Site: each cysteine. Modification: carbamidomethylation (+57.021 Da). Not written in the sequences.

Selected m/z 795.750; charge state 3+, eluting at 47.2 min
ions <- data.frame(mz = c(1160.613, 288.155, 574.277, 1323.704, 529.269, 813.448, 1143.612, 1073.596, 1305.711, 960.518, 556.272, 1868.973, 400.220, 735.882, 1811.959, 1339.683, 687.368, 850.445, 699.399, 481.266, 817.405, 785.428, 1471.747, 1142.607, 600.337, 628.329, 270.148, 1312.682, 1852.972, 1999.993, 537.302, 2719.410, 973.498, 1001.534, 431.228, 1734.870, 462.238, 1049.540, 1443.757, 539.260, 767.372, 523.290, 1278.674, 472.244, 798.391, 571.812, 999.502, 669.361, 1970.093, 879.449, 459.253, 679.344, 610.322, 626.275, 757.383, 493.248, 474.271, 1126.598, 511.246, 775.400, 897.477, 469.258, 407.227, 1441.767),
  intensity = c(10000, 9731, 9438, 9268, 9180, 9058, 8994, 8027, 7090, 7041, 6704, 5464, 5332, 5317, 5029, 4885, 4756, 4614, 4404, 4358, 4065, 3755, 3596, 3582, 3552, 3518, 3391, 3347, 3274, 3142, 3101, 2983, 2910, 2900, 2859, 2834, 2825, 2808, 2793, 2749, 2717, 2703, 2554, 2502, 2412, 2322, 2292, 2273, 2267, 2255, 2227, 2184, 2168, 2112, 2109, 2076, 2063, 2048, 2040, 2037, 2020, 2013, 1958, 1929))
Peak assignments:
y3-H2O+ 270.148
y3+ 288.155
int. LGTQ 400.220
b8++ 407.227
b9-NH3++ 472.244
int. LVNF 474.271
b10++ 537.302
y6-H2O+ 556.272
b11-H2O++ 571.812
y6+ 574.277
b6+ 600.337
y7-H2O+ 669.361
y7+ 687.368
b7+ 699.399
b13++ 735.882
b14++ 785.428
y8-H2O+ 798.391
b8+ 813.448
y9-H2O+ 897.477
b9+ 960.518
b19++ 1049.540
b10+ 1073.596
b11-H2O+ 1142.607
b11-NH3+ 1143.612
b11+ 1160.613
b12+ 1323.704
b16+ 1811.959
b17+ 1868.973
Proposed peptide: KAGTELVNFLSYFVELGTQPAT
Estimated confidence: 0.99
Other possibilities: none close
Mods: none | Monoisotopic mass: 2384.2264 Da | Intensity explained: 56% | Cleavages seen: 13 of 21 | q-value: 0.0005 | Source protein: Apolipoprotein A-II (APOA2, P02652) | Species: Homo sapiens

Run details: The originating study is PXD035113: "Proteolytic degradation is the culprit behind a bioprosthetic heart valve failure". Source species: Homo sapiens. Digestion: trypsin. The data come from maXis.